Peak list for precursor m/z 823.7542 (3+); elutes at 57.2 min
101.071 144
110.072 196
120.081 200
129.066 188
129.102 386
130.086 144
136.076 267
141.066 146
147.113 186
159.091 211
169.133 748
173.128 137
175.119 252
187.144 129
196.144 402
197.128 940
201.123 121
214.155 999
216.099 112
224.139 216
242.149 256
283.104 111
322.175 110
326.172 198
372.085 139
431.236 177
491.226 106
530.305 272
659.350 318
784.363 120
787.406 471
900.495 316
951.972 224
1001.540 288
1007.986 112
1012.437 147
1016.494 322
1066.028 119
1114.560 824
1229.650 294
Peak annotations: a2 214.155 | PV internal 197.128 | y19^2+ 1114.560 | PV-28 internal 169.133 | y6 787.406 | y17^2+ 1016.494 | y5 659.350 | y7 900.495 | y10 1229.650 | y8 1001.540 | y4 530.305 | b2 242.149 | y1 175.119 | y16^2+ 951.972 | b2-18 224.139 | PVE internal 326.172 | y3 431.236 | a1 101.071 | y18^2+ 1066.028 | y17-17^2+ 1007.986 | b3-17 322.175
Putative peptide: QLPVEGEETEKDLTLQEVQQR (confident)
Modified residues: none | Calculated mass: 2468.2395 Da | Precursor error: +0.5 ppm | Cleavages seen: 12 of 20 | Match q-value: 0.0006 | Organism: Drosophila melanogaster | Neutral mass: 2468.241 Da

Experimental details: Species sampled: Drosophila melanogaster. Digestion was done with trypsin. How were the spectra acquired? On Q Exactive, using HCD.